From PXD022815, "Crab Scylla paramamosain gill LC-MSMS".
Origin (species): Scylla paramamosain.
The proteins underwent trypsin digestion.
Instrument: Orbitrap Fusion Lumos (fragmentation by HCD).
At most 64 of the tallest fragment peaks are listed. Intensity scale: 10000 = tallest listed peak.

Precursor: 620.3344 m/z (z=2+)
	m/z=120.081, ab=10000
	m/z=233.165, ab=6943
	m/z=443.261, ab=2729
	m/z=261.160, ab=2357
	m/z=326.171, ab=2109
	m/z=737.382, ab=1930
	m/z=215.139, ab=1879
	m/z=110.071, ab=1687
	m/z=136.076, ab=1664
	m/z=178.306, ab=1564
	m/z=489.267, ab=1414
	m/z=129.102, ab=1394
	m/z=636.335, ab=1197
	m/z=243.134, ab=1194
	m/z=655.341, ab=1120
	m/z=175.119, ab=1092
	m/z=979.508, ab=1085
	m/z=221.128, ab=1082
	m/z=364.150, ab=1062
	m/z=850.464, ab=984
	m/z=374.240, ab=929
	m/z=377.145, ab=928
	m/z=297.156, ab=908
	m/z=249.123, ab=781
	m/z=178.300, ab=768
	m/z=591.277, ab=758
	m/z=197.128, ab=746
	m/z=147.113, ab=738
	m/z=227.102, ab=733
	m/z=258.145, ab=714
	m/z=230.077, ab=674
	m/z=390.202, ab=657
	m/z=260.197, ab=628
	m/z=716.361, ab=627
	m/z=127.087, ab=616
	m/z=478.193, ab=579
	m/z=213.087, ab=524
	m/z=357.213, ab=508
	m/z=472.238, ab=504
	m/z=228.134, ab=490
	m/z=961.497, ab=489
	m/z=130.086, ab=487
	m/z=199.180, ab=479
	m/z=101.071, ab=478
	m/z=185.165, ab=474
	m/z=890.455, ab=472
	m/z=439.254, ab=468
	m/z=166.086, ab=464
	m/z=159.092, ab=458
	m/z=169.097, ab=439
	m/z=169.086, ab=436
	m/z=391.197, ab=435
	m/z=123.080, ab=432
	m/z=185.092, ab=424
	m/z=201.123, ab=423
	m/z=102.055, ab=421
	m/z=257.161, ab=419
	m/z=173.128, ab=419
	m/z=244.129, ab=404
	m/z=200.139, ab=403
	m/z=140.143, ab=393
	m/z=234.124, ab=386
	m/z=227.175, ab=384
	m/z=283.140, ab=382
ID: FLEITFDNLK
Probability: 0.99
Elemental formula: C59H90N12O17
Precursor error: -0.4 ppm
Explained intensity: 62%
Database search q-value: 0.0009
Neutral mass: 1238.654 Da
Stretches of unproven order: F1-L2
Matched peaks: 120.081 is F immonium, 233.165 is a2, 261.160 is b2, 737.382 is y6, 215.139 is IT internal, 489.267 is y4, 129.102 is y1-H2O, 636.335 is y5, 243.134 is LE internal, 979.508 is y8, 221.128 is TF-CO internal, 364.150 is TFD internal, 850.464 is y7, 374.240 is y3, 377.145 is FDN internal, 249.123 is TF internal, 197.128 is IT-H2O internal, 147.113 is y1, 230.077 is DN internal, 390.202 is b3, 260.197 is y2, 478.193 is TFDN internal, 357.213 is y3-NH3, 472.238 is y4-NH3, 228.134 is NL internal, 961.497 is y8-H2O, 130.086 is y1-NH3, 102.055 is E immonium, 200.139 is NL-CO internal